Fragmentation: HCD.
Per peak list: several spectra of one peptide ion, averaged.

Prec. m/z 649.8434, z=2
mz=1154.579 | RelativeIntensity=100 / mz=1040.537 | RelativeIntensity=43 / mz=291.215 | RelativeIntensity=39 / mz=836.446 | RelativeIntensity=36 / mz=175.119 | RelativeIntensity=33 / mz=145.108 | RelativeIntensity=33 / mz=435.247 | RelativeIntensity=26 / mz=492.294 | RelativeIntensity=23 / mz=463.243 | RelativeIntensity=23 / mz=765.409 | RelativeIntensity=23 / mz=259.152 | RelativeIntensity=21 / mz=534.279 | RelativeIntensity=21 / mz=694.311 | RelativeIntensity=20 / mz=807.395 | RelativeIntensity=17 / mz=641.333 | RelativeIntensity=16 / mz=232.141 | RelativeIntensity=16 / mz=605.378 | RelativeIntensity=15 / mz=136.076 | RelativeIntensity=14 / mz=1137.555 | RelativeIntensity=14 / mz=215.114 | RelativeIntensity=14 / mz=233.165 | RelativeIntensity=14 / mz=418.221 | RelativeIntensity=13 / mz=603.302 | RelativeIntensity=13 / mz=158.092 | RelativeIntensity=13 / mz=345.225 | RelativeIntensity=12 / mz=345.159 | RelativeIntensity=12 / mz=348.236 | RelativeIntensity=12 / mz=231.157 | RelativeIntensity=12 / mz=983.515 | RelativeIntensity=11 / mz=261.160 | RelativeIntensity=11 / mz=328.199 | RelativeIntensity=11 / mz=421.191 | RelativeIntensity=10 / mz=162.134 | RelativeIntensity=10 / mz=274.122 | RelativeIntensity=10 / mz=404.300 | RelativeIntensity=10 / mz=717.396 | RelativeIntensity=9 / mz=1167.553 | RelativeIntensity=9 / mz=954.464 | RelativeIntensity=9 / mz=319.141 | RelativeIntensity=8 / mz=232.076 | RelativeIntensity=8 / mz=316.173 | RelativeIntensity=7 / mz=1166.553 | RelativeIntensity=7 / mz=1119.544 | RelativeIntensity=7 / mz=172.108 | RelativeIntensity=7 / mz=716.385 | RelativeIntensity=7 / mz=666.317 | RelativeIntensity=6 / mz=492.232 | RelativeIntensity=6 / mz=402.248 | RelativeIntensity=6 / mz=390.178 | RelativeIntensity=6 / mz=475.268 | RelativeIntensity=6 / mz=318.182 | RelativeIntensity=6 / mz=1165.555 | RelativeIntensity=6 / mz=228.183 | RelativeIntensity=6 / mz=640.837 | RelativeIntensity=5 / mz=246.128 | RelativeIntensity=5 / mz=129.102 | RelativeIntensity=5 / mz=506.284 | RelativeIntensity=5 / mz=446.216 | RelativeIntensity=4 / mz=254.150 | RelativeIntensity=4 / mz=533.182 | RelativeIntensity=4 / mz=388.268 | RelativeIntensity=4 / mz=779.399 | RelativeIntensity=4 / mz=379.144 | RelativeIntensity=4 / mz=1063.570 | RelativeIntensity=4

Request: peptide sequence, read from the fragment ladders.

Neutral precursor mass: 1297.672 Da, from m/z 649.8434 at charge 2+.

y ladder (C-terminus first), start = water + proton (19.018):
y1 175.119: +156.101 = R
y2 232.141: +57.022 = G
y3 345.225: +113.084 = L/I
y4 492.294: +147.069 = F
y5 605.378: +113.084 = L/I
y? 765.409: +160.031 = a gap that could be C + G
y? 836.446: +71.037 = A
y? 983.515: +147.069 = F
y? 1040.537: +57.022 = G
Difference between MH+ and the last y ion: 258.14 = N with the terminal +144.10

Reading from the N-terminal end, the b series starts at a proton (1.007):
b1 259.152: +258.145 = N with the terminal +144.10
b2 316.173: +57.021 = G
b3 463.243: +147.070 = F
b4 534.279: +71.036 = A
b? 694.311: +160.032 = a gap that could be C + G
b? 807.395: +113.084 = L/I
b? 954.464: +147.069 = F
From the last b ion up to MH+ less water: 326.20 = residues left unassigned

These singly charged ions give only part of the sequence: (itraq4)-NGFA<160.032>LFLGR. L stands for leucine or isoleucine, which have the same mass.

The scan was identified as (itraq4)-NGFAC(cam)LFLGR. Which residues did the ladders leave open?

The gap of 160.032 is C(cam), calculated 160.031.
Calculated mass 1297.672 Da; observed 1297.672 Da.

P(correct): 99%
Interpreted peaks:
cleaved tag 145.108
y1-NH3 158.092
y1 175.119
y2-NH3 215.114
a1 231.157
internal-AC(cam) 232.076
y2 232.141
internal-LF-CO 233.165
internal-C(cam)L-CO 246.128
b1 259.152
internal-LF 261.160
internal-C(cam)L 274.122
b2 316.173
internal-FLG 318.182
y3-NH3 328.199
internal-AC(cam)L 345.159
y3 345.225
internal-FAC(cam) 379.144
internal-C(cam)LF 421.191
a3 435.247
b3-NH3 446.216
b3 463.243
y4-NH3 475.268
internal-FAC(cam)L 492.232
y4 492.294
a4 506.284
b4 534.279
y5 605.378
precursor-H2O++ 640.837
precursor-NH3++ 641.333
a5 666.317
b5 694.311
y6 765.409
a6 779.399
b6 807.395
y7 836.446
b7 954.464
y8 983.515
y9 1040.537